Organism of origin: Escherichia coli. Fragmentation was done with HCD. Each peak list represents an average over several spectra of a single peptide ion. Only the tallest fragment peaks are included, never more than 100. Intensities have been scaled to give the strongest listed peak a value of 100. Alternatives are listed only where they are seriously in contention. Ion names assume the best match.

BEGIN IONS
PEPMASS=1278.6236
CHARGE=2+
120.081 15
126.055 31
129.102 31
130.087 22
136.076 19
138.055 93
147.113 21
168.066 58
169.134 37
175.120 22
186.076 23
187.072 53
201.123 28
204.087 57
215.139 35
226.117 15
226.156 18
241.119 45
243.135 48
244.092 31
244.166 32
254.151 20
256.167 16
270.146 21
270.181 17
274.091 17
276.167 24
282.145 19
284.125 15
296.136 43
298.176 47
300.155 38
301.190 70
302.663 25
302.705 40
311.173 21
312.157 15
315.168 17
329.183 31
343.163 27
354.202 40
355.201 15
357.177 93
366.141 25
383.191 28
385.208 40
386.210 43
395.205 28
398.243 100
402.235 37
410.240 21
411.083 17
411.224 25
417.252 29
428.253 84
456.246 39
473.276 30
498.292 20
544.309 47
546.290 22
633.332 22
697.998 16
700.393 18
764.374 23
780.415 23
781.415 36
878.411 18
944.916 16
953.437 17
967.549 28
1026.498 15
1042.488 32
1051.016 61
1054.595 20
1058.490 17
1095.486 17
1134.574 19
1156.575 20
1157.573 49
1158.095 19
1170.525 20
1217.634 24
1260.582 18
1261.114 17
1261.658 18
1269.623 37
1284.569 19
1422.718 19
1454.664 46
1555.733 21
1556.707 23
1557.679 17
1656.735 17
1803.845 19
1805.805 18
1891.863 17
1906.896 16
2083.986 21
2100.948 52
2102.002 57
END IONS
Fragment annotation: F immonium (120.08) | y1-H2O (129.10) | y1-NH3 (130.09) | Y immonium (136.08) | y1 (147.11) | b2 (187.07) | int. GVP (254.15) | int. LGV (270.18) | b3-H2O (282.15) | int. PVT (298.18) | b3 (300.16) | a4 (329.18) | b4 (357.18) | int. TGLN (386.21) | y3 (417.25) | a5 (428.25) | b5 (456.25) | y4 (546.29) | y5 (633.33) | y6 (764.37) | y7 (878.41) | y18-NH3(2+) (1042.49) | y18(2+) (1051.02) | y9 (1170.53) | parent-H2O(2+) (1269.62) | y10 (1284.57) | y12 (1454.66) | y13 (1555.73) | y14 (1656.74) | y15 (1803.85) | b18-NH3 (1906.90) | y18-NH3 (2083.99)
Assignment: GELGVPVTFTTGLNYENMSENRK [0.99]
Modifications: none; Explained intensity: 34%; Backbone bonds with an ion: 16 of 22; Organism: Escherichia coli; Residues the ladder does not order: G1-E2, P6-T8, G12-L13, Y15-E16, N21-R22